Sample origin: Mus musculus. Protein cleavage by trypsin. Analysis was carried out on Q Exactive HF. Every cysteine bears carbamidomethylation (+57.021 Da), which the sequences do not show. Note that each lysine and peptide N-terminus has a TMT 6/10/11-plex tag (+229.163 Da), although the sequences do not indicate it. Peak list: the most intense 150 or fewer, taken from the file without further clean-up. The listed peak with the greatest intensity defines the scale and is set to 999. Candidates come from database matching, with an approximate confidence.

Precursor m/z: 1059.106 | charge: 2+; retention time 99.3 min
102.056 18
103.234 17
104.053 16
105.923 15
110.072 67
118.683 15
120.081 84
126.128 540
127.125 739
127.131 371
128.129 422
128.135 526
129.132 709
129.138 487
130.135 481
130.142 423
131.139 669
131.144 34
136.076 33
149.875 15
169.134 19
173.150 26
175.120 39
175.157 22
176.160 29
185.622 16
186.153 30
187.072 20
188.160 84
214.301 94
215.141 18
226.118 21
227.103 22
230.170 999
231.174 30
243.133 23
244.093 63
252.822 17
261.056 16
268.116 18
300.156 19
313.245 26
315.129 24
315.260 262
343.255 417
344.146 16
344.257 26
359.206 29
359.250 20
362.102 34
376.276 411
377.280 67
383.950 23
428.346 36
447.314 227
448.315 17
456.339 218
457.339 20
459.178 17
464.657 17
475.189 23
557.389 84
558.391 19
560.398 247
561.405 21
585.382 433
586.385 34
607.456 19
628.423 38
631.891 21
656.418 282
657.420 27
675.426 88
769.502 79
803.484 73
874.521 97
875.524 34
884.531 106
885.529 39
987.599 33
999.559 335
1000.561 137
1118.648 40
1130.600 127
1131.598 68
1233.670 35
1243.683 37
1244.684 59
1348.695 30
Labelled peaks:
immonium E 102.056
immonium M 104.053
reporter ion 126.128
reporter ion 127.125
reporter ion 127.131
reporter ion 128.129
reporter ion 128.135
reporter ion 129.132
reporter ion 129.138
reporter ion 130.135
reporter ion 130.142
reporter ion 131.139
reporter ion 131.144
LE-CO internal 215.141
whole tag 230.170
whole tag iso1 231.174
LE internal 243.133
QD internal 244.093
ALD internal 300.156
AQD internal 315.129
a1+ 315.260
b1+ 343.255
LDD internal 344.146
b1+ iso1 344.257
y1-NH3+ 359.250
DDM internal 362.102
y1+ 376.276
y1+ iso1 377.280
a2+ 428.346
y2+ 447.314
y2+ iso1 448.315
b2+ 456.339
b2+ iso1 457.339
LDDM internal 475.189
a3+ 557.389
a3+ iso1 558.391
y3+ 560.398
y3+ iso1 561.405
b3+ 585.382
b3+ iso1 586.385
a4+ 628.423
b4+ 656.418
b4+ iso1 657.420
y4+ 675.426
b5+ 769.502
y5+ 803.484
y6+ 874.521
y6+ iso1 875.524
b6+ 884.531
b6+ iso1 885.529
y7+ 987.599
b7+ 999.559
b7+ iso1 1000.561
y8+ 1118.648
b8+ 1130.600
b8+ iso1 1131.598
y9+ 1233.670
b9+ 1243.683
y10+ 1348.695
Interpretation: LLEALDDMLAQDIAK
Reliability: 0.99
Mods: only the fixed ones
Bonds covered: 14 of 14
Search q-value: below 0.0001
Taxon: Mus musculus
Residues whose order the peaks leave open: none